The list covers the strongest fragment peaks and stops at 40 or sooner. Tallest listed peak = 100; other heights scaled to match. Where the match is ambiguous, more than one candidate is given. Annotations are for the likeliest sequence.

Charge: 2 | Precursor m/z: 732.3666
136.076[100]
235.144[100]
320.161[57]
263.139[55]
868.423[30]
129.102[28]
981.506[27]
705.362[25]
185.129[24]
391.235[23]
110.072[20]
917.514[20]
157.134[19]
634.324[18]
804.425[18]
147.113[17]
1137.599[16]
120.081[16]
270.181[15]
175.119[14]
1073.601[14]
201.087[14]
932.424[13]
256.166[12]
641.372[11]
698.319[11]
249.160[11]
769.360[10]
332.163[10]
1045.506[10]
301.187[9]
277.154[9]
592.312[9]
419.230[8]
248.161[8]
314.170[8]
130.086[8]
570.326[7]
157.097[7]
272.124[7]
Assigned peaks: 136.076 imm. Y, 235.144 a2+, 320.161 b3+, 263.139 b2+, 868.423 y8-CH4SO+, 129.102 y1-H2O+, 981.506 y9-CH4SO+, 705.362 y7-CH4SO+, 391.235 a4+, 634.324 y6-CH4SO+, 147.113 y1+, 1137.599 y11-CH4SO+, 270.181 int(GVL), 932.424 y8+, 256.166 int(VGV), 698.319 y6+, 249.160 int(LY-CO), 769.360 y7+, 1045.506 y9+, 277.154 int(LY), 419.230 b4+, 248.161 y2+, 130.086 y1-NH3+, 157.097 int(VG)
Best hit: YVGVLYAGM[+15.9949]M[+15.9949]VTK
P(correct): 99%
Next best: -
Modified residues: oxidation on M9 and oxidation on M10
Calculated mass: 1462.7200 Da
Explained intensity: 74%
Bond coverage: 8 of 12
Neutral mass: 1462.719 Da

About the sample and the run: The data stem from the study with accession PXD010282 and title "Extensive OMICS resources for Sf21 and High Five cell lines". Species listed for the study: Spodoptera frugiperda and Trichoplusia ni. The sample: strain: Sf21; material: cells; extract: tryptic peptides, high pH reversed-phase prefractionated; method: MaxQuant Andromeda peak list, HCD FTMS. Protease for the digest: trypsin. Note that fragments of known charge are reported as if singly charged.